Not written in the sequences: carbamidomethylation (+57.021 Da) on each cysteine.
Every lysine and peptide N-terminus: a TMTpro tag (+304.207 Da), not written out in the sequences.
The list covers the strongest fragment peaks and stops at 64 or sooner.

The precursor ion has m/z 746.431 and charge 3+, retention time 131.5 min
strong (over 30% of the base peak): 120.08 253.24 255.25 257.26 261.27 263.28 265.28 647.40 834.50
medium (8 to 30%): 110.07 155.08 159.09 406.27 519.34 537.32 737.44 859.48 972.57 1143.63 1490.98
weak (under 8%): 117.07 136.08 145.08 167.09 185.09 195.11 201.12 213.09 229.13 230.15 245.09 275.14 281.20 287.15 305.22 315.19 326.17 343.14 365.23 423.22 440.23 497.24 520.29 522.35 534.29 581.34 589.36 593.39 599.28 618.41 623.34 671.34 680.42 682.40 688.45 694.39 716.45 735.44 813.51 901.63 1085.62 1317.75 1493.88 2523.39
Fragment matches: y2 = 522.35, y3 = 593.39, y4 = 680.42, y5 = 737.44, y6 = 834.50, b2 = 519.34, b3 = 647.40, b5 = 859.48, b6 = 972.57, b8 = 1143.63, internal-PDL = 326.17, internal-PDLNG = 497.24, imm(F) = 120.08
Top hit: TIQPDLNGFIPGSAAK
Confidence: confident
Next best: -
Formula: C89[13C]14H167N21[15N]4O29; Monoisotopic mass: 2236.2713 Da; Matched intensity: 25%; Cleavages seen: 10 of 15; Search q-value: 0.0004; Residues the ladder does not order: T1-I2, P4-D5, N7-G8, F9-I10, A15-K16

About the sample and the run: This one is from Cricetulus griseus. Recorded for this sample: run type: fraction series; strain: CHO-K1 GS; material: cells; extract: tryptic peptides, high pH reversed-phase fraction; fraction: fraction 4. Protease for the digest: trypsin. Instrument for these spectra: timsTOF Pro.